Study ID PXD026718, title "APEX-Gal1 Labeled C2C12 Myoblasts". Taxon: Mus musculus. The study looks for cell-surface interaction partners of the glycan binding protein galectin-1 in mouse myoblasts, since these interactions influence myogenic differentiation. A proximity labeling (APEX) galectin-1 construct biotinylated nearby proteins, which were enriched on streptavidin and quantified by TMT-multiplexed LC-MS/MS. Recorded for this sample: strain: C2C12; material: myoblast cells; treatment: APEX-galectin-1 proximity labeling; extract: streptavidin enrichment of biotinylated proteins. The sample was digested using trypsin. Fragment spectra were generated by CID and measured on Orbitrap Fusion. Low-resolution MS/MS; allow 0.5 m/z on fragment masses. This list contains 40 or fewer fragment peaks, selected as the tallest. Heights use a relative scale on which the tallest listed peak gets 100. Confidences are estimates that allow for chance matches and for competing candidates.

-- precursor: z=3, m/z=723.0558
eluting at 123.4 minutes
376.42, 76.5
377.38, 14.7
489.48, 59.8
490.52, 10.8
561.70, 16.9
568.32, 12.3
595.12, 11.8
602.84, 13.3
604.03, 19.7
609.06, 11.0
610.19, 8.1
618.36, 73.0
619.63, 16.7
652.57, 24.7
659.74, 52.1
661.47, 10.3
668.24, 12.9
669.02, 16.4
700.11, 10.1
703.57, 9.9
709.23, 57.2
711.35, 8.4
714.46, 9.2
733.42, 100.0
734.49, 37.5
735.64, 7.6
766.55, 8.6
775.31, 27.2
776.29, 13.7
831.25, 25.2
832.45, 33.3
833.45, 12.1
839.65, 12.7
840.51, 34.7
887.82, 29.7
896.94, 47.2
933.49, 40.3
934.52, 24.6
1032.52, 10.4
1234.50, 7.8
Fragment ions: y1 +K[+229.1629] 376.42, y2 +L 489.48, y3 +E 618.36, y4 +D 733.42, y5 +V 832.45, y6 +T 933.49, y7 +V 1032.52, b8^2+ 568.32, b9 +V 1234.50, b10^2+ +T 668.24, b12^2+ +VD 775.31, b14^2+ +EL 896.94, b12-H2O^2+ 766.55, y1 isotope 377.38, y2 isotope 490.52, y4 isotope 734.49, y5 isotope 833.45, y6 isotope 934.52
Putative IDs:
#1 IDDDK[+229.1629]DGFVTVDELK[+229.1629] (99%)
Chemical formula: C90[13C]8H157N19[15N]2O33
Error: -0.3 ppm
Explained intensity: 59%
Bond coverage: 7 of 14
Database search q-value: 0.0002
Neutral mass: 2166.146 Da